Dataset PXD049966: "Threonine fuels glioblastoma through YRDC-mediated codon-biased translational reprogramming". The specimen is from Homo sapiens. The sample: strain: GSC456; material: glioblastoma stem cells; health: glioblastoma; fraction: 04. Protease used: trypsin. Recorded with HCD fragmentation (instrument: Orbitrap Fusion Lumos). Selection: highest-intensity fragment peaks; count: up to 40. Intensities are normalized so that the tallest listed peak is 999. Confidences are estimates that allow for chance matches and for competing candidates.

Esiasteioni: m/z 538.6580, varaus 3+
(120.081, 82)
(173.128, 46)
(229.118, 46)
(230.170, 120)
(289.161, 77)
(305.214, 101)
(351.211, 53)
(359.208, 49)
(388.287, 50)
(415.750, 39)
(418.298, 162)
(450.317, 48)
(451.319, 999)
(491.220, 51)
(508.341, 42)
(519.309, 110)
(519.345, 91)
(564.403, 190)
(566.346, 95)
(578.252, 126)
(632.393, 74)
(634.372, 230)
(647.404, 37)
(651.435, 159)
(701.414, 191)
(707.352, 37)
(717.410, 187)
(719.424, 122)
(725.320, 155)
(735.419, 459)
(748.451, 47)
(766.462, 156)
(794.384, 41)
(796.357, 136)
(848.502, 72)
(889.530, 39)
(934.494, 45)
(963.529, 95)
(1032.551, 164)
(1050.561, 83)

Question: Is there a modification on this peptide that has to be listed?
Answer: Yes. To be listed: a TMTpro tag on the N-terminus and a TMTpro tag on K9.

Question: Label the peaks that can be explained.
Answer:
internal-LD: 229.118
intact tag: 305.214
b1: 418.298
y1: 451.319
b2: 519.345
y2: 564.403
b3: 634.372
y3: 651.435
b4-H2O: 717.410
b4: 735.419
y4-H2O: 748.451
y4: 766.462
b5: 848.502
b6: 963.529
b7-H2O: 1032.551
b7: 1050.561

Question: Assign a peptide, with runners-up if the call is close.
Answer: [+304.2071]-ITDTLDSIK[+304.2071] 0.99

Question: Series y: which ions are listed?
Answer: y1, y2, y3 and y4.

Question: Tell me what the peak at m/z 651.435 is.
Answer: The signal at m/z 651.435 is annotated y3: the last 3 residues (SIK), charge 1+.

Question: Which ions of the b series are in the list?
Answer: b1, b2, b3, b4, b5, b6 and b7.

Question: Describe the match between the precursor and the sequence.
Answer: Calculated m/z: 538.6584; error: -0.7 ppm.